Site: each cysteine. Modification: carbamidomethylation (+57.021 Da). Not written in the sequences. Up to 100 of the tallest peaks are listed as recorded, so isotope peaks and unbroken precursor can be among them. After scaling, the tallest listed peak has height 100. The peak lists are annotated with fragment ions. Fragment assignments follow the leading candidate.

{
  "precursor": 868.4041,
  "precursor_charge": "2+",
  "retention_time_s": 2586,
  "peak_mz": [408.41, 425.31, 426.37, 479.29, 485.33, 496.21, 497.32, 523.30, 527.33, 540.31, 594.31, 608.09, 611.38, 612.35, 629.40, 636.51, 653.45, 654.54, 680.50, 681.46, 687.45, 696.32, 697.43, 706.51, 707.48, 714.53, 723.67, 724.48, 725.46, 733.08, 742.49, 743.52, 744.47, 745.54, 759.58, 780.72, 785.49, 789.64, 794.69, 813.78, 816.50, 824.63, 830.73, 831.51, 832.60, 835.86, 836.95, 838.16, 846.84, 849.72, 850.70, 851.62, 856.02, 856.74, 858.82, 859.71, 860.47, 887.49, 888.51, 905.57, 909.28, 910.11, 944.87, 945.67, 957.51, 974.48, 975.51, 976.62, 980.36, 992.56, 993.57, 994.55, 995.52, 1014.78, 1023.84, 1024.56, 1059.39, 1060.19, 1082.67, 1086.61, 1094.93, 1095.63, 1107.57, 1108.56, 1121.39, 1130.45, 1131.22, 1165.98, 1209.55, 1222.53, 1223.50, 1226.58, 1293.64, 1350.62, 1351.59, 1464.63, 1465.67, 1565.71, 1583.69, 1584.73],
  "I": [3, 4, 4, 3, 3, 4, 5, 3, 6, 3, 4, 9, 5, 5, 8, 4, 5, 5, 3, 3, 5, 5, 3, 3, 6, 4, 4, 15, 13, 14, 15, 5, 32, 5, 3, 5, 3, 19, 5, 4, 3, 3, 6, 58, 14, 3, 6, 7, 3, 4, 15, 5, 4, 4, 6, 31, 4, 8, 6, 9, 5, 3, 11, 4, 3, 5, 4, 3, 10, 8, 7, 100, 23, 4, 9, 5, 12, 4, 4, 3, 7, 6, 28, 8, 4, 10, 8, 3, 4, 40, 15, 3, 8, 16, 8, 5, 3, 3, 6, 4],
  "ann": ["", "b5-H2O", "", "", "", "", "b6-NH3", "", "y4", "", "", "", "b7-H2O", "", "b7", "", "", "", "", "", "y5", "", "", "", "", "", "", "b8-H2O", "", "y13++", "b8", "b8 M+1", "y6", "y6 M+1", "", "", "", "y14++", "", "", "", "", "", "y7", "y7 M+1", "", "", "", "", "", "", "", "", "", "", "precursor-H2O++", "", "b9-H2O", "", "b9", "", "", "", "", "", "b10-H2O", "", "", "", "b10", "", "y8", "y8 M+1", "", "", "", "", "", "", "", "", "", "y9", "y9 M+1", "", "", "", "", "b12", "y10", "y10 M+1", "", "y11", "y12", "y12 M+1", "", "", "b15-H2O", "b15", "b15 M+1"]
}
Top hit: ASLNGADIYSGCCTLK[Label:13C(6)]
Estimated confidence: 99%
PTMs: a heavy SILAC label on K16
Monoisotopic mass: 1734.8012 Da
Residues whose order the peaks leave open: A1-S2, C13-L15

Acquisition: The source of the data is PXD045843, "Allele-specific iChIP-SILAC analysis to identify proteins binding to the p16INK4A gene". This one is from Homo sapiens. SILAC heavy/light cells mixed, anti-FLAG iChIP, short SDS-PAGE cut into 6 gel pieces, in-gel trypsin digestion; nano-LC C18 reversed phase on LTQ Orbitrap Velos. Conditions of this sample: strain: HCT116; material: cells; treatment: anti-FLAG immunoprecipitation (iChIP of p16INK4A locus). The proteins had been digested by trypsin. The spectra come from LTQ Orbitrap Velos, and fragmentation was by CID. MS2 resolution: low (0.5 m/z tolerance).